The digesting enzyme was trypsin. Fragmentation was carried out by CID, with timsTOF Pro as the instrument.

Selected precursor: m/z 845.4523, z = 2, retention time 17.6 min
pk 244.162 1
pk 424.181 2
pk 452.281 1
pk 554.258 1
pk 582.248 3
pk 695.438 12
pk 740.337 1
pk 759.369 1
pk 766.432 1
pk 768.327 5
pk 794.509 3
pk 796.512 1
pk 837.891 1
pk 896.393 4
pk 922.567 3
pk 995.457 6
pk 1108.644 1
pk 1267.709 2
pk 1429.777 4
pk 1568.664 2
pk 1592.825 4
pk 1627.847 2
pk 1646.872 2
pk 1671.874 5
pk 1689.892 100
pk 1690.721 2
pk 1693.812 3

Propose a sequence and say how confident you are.
PYYGTWQVPGIALPK
Certainty: 0.99

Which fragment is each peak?
244.162 -> y2, 424.181 -> b3, 452.281 -> int(PGIAL), 554.258 -> a5, 582.248 -> b5, 695.438 -> y7, 740.337 -> a6, 768.327 -> b6, 794.509 -> y8, 896.393 -> b7, 922.567 -> y9, 995.457 -> b8, 1108.644 -> y10, 1429.777 -> y13, 1592.825 -> y14, 1689.892 -> parent

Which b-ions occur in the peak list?
b3, b5, b6, b7 and b8.

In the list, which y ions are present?
y2, y7, y8, y9, y10, y13 and y14.

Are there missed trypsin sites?
Count: 0.

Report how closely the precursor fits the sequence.
m/z (calc) = 845.4536; error = -1.5 ppm.